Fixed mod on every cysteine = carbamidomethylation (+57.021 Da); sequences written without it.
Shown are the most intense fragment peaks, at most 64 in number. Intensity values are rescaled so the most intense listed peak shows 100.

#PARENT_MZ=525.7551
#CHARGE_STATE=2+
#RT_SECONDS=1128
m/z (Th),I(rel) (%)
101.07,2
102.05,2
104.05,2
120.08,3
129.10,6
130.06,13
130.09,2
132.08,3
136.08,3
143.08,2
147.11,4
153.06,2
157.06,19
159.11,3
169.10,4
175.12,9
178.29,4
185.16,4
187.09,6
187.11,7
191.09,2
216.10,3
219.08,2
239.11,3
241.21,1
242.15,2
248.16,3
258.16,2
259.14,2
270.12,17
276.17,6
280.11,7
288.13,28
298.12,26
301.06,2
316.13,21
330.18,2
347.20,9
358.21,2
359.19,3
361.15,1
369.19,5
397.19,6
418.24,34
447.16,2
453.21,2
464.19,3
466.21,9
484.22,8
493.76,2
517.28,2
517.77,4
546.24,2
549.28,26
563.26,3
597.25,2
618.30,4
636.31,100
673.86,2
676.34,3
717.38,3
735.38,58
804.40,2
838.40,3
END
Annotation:
m/z 175.12: y(1)+
m/z 276.17: y(2)+
m/z 347.20: y(3)+
m/z 418.24: y(4)+
m/z 549.28: y(5)+
m/z 636.31: y(6)+
m/z 735.38: y(7)+
m/z 316.13: b(2)+
m/z 259.14: y(2)-NH3+
m/z 330.18: y(3)-NH3+
m/z 618.30: y(6)-H2O+
m/z 359.19: y(7)-H2O++
m/z 298.12: b(2)-H2O+
m/z 397.19: b(3)-H2O+
m/z 484.22: b(4)-H2O+
m/z 102.05: a(1)+
m/z 288.13: a(2)+
m/z 143.08: int. AA
m/z 159.11: int. VS-CO
m/z 169.10: int. VS-H2O
m/z 187.11: int. VS
m/z 191.09: int. SM-CO
m/z 219.08: int. SM
m/z 361.15: int. SMAA
m/z 104.05: imm. M
Call: EWVSMAATR
Conf.: 99%
PTMs: none | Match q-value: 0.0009 | Order not shown by the fragments: E1-W2

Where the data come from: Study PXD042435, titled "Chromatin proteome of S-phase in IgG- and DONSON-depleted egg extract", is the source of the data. Biological source: Xenopus laevis. enzyme=trypsin. The peptides were measured on Orbitrap Fusion Lumos.